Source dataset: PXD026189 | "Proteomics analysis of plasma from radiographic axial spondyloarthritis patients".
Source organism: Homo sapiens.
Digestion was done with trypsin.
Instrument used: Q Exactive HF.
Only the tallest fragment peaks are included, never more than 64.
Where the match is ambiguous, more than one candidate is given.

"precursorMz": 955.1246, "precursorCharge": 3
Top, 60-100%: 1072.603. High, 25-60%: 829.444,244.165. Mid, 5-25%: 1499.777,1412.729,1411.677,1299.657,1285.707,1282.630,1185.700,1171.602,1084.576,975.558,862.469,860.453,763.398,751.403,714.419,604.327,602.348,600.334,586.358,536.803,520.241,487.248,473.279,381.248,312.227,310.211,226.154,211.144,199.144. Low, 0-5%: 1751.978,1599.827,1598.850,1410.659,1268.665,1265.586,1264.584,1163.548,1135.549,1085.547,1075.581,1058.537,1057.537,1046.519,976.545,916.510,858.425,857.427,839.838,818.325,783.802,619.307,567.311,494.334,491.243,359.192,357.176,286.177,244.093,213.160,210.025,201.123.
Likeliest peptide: VVSMDENFHPLNELIPLVYIQDPK + an iron(III) ion in place of three protons (+52.911 Da) (site open)
Estimated confidence: 90%
Protein: Alpha-2-macroglobulin (A2M, P01023)
Assignments: b2 at 199.144 | int PL at 211.144 | int LV at 213.160 | y2-H2O at 226.154 | int EN at 244.093 | y2 at 244.165 | b3 at 286.177 | int PLV at 310.211 | int LNE at 357.176 | y3 at 359.192 | y4 at 487.248 | int YIQD at 520.241 | y9++ at 536.803 | int PLNEL at 567.311 | int PLVYI at 586.358 | y5 at 600.334 | y12++ at 714.419 | y6 at 763.398 | b14++ at 839.838 | y7 at 862.469 | y8 at 975.558 | y9 at 1072.603 | y18++ at 1075.581 | y10 at 1185.700 | y15 at 1751.978